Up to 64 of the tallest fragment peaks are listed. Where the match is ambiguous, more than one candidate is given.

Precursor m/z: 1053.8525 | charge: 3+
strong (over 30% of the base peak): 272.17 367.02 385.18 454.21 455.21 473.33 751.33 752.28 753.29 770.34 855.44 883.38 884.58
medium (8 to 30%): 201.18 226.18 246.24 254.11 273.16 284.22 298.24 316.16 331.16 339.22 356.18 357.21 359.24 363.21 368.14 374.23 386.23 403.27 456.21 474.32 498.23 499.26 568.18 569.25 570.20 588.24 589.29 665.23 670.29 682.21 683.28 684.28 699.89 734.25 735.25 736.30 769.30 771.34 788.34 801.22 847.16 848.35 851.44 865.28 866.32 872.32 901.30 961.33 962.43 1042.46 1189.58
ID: EAIREAGGVPFEFNTIGVDDGIAMGHIGMR 90%
Mods: none
Calculated mass: 3158.5277 Da
Intensity explained: 17%
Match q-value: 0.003
Protein: Dihydroxy-acid dehydratase (ilvD, P51785)
Protein's organism: Bacillus subtilis
Stretches of unproven order: E1-A2, I3-V9, P10-D20, G21-I22, A23-I27, G28-R30
Peak annotations:
201.18: b2
363.21: y3
670.29: y6 or b6
801.22: y7 or b15-H2O++
855.44: y8-NH3 or a9
866.32: b16++ or b9-NH3
872.32: y8
883.38: b9
962.43: b10-H2O
1042.46: y10

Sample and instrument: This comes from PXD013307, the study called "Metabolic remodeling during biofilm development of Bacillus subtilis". The sample is from Bacillus subtilis subsp. subtilis NCIB 3610 = ATCC 6051 = DSM 10. Conditions of this sample: strain: NCIB 3610; material: pellicle biofilm cells; time: 32 h. Digestion protease: trypsin. The technique used to fragment the peptides was HCD. Expect fragment mass errors of up to 0.5 m/z.